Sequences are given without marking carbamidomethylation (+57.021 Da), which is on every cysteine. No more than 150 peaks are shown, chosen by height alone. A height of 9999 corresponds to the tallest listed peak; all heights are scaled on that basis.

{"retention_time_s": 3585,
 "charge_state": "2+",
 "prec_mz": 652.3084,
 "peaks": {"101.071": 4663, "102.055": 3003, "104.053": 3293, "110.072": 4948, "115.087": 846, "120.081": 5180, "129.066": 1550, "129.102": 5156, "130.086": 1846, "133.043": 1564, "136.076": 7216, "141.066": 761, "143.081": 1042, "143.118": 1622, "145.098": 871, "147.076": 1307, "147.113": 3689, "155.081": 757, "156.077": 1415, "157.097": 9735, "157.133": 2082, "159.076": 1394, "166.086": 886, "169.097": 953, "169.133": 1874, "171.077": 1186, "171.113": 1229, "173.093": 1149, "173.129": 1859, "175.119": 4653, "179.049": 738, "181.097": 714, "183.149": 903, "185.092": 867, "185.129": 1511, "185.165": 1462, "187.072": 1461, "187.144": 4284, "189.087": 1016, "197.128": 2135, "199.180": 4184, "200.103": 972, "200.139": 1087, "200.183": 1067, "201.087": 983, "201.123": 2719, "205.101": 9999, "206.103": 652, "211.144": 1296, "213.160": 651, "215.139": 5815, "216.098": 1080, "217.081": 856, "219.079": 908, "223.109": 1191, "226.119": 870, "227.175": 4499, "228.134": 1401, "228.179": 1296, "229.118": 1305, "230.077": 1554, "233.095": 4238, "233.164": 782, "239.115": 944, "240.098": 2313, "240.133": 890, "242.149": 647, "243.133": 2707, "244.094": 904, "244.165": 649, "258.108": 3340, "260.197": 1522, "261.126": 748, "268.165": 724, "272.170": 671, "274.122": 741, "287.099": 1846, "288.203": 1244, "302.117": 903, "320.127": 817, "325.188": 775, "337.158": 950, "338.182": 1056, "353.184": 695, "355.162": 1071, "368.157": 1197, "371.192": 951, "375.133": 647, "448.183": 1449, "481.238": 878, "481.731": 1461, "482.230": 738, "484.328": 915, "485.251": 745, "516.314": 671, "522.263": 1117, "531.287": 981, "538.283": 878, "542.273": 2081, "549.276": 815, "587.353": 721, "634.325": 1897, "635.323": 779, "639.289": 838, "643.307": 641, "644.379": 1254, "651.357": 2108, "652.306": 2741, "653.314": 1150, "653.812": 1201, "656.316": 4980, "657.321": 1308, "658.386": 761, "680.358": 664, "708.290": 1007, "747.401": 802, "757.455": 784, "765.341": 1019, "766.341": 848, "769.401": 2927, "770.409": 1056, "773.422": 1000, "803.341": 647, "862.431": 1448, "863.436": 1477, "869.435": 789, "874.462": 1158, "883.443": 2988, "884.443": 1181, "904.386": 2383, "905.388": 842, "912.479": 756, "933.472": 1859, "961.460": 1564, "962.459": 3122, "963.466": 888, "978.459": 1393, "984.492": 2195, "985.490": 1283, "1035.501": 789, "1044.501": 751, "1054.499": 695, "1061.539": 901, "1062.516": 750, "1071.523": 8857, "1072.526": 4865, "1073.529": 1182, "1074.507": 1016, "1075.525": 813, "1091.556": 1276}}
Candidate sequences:
1. TMSTNLNGFYR: 99%
Formula: C56H86N16O18S
Calculated mass: 1302.6027 Da
Precursor mass error: -0.3 ppm
Matched intensity: 30%
Bond coverage: 9 of 10
Observed mass: 1302.602 Da
Stretches of unproven order: T1-M2
Fragment annotation:
y1 +R: 175.119
y2 +Y: 338.182
y3 +F: 485.251
y4 +G: 542.273
y5 +N: 656.316
y6 +L: 769.401
y7 +N: 883.443
y8 +T: 984.492
y9 +S: 1071.523
b2 +TM: 233.095
b3 +S: 320.127
y5-NH3: 639.289
y9-NH3: 1054.499
b3-H2O: 302.117
a2: 205.101
p-H2O 2+: 643.307
p 2+: 652.306
Imm-M: 104.053
Imm-F: 120.081
Imm-Y: 136.076
a2 isotope: 206.103
y5 isotope: 657.321
y6 isotope: 770.409
y7 isotope: 884.443
y8 isotope: 985.490
y9 isotope: 1072.526
y9 2nd isotope: 1073.529

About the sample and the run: Sample: Giardia lamblia ATCC 50803. Conditions of this sample: material: trophozoite cells; medium: TYI-S-33; strain: WB-C6; genotype: parental, metronidazole sensitive. The protease used was trypsin. Run on Q Exactive Plus, fragmented with HCD.